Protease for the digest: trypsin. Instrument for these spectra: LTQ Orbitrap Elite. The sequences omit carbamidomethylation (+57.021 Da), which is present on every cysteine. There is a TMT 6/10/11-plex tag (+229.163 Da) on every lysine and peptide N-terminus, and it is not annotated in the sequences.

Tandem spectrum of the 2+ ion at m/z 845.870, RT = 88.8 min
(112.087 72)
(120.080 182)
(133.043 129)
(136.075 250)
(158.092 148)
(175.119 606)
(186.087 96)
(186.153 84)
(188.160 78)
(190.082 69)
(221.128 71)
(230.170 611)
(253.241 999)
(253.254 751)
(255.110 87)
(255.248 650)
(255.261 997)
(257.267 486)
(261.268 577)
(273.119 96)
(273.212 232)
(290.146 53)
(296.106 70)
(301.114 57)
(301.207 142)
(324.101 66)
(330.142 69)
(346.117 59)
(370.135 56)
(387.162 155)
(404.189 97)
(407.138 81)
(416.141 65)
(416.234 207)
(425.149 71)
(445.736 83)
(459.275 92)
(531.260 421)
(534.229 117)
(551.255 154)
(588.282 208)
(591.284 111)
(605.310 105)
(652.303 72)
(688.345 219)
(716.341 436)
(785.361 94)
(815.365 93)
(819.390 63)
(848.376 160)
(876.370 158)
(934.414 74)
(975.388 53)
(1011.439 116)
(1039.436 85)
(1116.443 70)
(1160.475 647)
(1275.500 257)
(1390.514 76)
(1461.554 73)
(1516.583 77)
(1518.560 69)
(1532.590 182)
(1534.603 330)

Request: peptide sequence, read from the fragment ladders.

A precursor at m/z 845.870 with charge 2+ means a neutral mass of 1689.725 Da.

Stepping through the y ions from the C-terminus, beginning from water plus a proton (19.018):
y1 175.119: +156.101 = R
y2 290.146: +115.027 = D
y ion 404.189: +114.043 = tentatively N, or G + G
y ion 551.255: +147.066 = F
y ion 652.303: +101.048 = T
y ion 815.365: +163.062 = Y
y ion 975.388: +160.023 = C(+57.02)
y ion 1160.475: +185.087 = maybe A + N, or G + Q; order not shown
y ion 1275.500: +115.025 = D
From the last y ion up to MH+: 415.23 = maybe W, or A + D, or E + G, after taking off the terminal +229.16; order not shown

b ions: N-terminus first, starting mass one proton (1.007):
b1 301.207: +300.200 = A with the terminal +229.16
b2 416.234: +115.027 = D
b3 531.260: +115.026 = D
b4 588.282: +57.022 = G
b5 716.341: +128.059 = Q
b6 876.370: +160.029 = C(+57.02)
b7 1039.436: +163.066 = Y

These steps get as far as ADDGQCYTF(114.043 Da)DR, leaving the gaps open.

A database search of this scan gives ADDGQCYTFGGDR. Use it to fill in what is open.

GG weighs 114.043, for the gap of 114.043.
Total: 1689.726 Da calculated, 1689.725 Da from the precursor.

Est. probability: 0.99
Assignments: 112.09 = imm R-NH3, 120.08 = imm F, 133.04 = imm C(cam), 136.08 = imm Y, 158.09 = y1-NH3, 175.12 = y1, 230.17 = whole tag, 273.12 = y2-NH3, 273.21 = a1, 290.15 = y2, 301.11 = internal DGQ, 301.21 = b1, 330.14 = y3-NH3, 346.12 = internal GQC, 387.16 = y4-NH3, 404.19 = y4, 407.14 = internal CYT-H2O, 416.14 = internal DDGQ, 416.23 = b2, 425.15 = internal CYT, 531.26 = b3, 534.23 = y5-NH3, 551.26 = y5, 588.28 = b4, 652.30 = y6, 688.35 = a5, 716.34 = b5, 815.37 = y7, 848.38 = a6, 876.37 = b6, 975.39 = y8, 1011.44 = a7, 1039.44 = b7, 1160.48 = y10, 1275.50 = y11